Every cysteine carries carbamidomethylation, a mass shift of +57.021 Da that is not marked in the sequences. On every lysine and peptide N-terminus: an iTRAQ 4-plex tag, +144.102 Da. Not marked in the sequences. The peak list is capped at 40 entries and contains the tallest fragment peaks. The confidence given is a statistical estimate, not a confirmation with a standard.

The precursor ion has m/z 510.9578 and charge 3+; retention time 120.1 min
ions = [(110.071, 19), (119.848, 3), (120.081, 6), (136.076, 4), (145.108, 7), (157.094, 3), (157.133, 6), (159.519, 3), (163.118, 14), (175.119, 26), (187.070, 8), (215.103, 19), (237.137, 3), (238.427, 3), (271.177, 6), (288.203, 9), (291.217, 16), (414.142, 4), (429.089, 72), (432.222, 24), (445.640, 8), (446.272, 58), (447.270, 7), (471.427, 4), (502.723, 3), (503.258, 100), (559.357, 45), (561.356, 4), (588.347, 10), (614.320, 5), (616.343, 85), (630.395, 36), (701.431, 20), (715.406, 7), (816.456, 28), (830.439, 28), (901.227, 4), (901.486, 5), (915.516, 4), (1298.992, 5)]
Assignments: 175.119 y1, 288.203 y2, 446.272 y4, 559.357 y5, 630.395 y6, 701.431 y7, 816.456 y8, 432.222 b3, 503.258 b4, 616.343 b5, 715.406 b6, 830.439 b7, 271.177 y2-NH3, 588.347 a5, 187.070 internal-GE, 215.103 internal-VD, 145.108 whole tag, 447.270 y4 M+1
Peptide: TGEAIVDAALSALR (prob. 99%)
Mods: only the fixed ones
Formula: C63[13C]3H115N18[15N]O22
Monoisotopic mass: 1529.8535 Da
Precursor mass error: -1.3 ppm
Bonds covered: 10 of 13
Protein's organism: Homo sapiens
Measured neutral mass: 1529.852 Da

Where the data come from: The sample material stems from Homo sapiens. Conditions of this sample: strain: HCT116; material: cells; health: colorectal cancer; itraq mix: metastatic clone (116, 117) vs non-metastatic parent clone (114, 115). The sample was digested using trypsin. Acquisition instrument: LTQ Orbitrap Velos.